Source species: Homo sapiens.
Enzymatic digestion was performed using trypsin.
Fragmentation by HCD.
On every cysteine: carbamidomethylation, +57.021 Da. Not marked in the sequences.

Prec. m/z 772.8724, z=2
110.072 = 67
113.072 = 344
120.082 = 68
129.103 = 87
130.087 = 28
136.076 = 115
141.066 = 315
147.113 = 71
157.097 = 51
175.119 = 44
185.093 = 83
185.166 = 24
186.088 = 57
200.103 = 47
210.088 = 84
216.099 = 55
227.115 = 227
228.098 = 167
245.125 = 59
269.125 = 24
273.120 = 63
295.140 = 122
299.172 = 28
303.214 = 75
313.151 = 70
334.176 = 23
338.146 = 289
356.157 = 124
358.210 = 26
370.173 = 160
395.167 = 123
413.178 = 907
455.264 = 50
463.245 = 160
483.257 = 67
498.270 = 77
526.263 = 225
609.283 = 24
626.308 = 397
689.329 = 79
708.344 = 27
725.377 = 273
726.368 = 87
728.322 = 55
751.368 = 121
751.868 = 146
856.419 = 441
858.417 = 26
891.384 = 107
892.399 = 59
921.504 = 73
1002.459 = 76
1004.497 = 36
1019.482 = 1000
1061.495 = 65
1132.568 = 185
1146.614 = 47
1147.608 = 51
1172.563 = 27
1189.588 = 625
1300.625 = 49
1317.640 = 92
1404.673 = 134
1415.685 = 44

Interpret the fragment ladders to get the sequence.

The precursor at m/z 772.8724 with charge 2+ has a neutral mass of 1543.730 Da.

y ions in order from the C-terminus, measured from water plus a proton (19.018):
y1 147.113: +128.095 = K
y2 303.214: +156.101 = R
y3 463.245: +160.031 = C(+57.02)
y4 626.308: +163.063 = Y
y5 725.377: +99.069 = V
y6 856.419: +131.042 = M
y7 1019.482: +163.063 = Y
y8 1132.568: +113.086 = L/I
y9 1189.588: +57.020 = G
y10 1317.640: +128.052 = Q
y11 1404.673: +87.033 = S
The last y ion falls 140.06 short of MH+, which corresponds to P with the terminal +43.01

b series, N-terminal end first, starting from the mass of a proton (1.007):
b1 141.066: +140.059 = P with the terminal +43.01
b2 228.098: +87.032 = S
b3 356.157: +128.059 = Q
b4 413.178: +57.021 = G
b5 526.263: +113.085 = L/I
b6 689.329: +163.066 = Y

The peptide that matches is [Carbamyl]-PSQGIYMVYCRK, with a calculated mass of 1543.728 Da. These steps cannot tell L from I.

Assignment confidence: 99%
Fragment annotation: a1 (113.072) | y1-H2O (129.103) | y1-NH3 (130.087) | immonium Y (136.076) | b1 (141.066) | y1 (147.113) | internal-QG (186.088) | a2 (200.103) | b2-H2O (210.088) | internal-SQ (216.099) | b2 (228.098) | internal-SQG (273.120) | internal-QGI (299.172) | y2 (303.214) | internal-GIY (334.176) | b3-H2O (338.146) | b3 (356.157) | b4-H2O (395.167) | b4 (413.178) | y3 (463.245) | a5 (498.270) | b5 (526.263) | y4-NH3 (609.283) | y4 (626.308) | b6 (689.329) | y5-NH3 (708.344) | y5 (725.377) | y6 (856.419) | y7-NH3 (1002.459) | y7 (1019.482) | y8 (1132.568) | y9-NH3 (1172.563) | y9 (1189.588) | y10-NH3 (1300.625) | y10 (1317.640) | y11 (1404.673)